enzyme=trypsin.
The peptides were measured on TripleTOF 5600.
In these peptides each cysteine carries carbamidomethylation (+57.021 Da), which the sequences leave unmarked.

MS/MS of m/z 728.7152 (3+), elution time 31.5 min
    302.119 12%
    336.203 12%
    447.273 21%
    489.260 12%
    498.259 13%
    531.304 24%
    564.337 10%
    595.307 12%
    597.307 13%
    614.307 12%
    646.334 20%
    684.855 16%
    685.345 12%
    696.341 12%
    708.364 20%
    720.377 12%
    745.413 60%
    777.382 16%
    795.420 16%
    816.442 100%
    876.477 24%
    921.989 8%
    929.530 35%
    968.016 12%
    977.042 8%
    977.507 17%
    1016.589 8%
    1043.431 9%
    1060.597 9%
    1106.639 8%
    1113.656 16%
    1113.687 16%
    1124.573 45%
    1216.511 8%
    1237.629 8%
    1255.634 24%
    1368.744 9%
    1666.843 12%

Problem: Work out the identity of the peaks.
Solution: 531.30: y4, 646.33: y5, 745.41: y6, 816.44: y7, 929.53: y8, 595.31: y10^2, 795.42: y14^2, 336.20: b3, 708.36: b7, 498.26: b10^2, 1124.57: b11, 684.86: b13^2, 720.38: b14^2, 777.38: b8-H2O, 876.48: b9-H2O, 977.51: b10-H2O, 489.26: b10-H2O^2

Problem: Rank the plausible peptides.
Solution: VVHDSGLSVTEMIAVDWIGR 0.99

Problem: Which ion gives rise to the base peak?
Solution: That's y7 at m/z 816.442, in other words the last 7 residues (AVDWIGR), charge 1+.

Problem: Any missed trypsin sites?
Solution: There are none.

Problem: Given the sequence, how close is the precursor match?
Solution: Theoretical m/z = 728.7088, thus error = +8.8 ppm.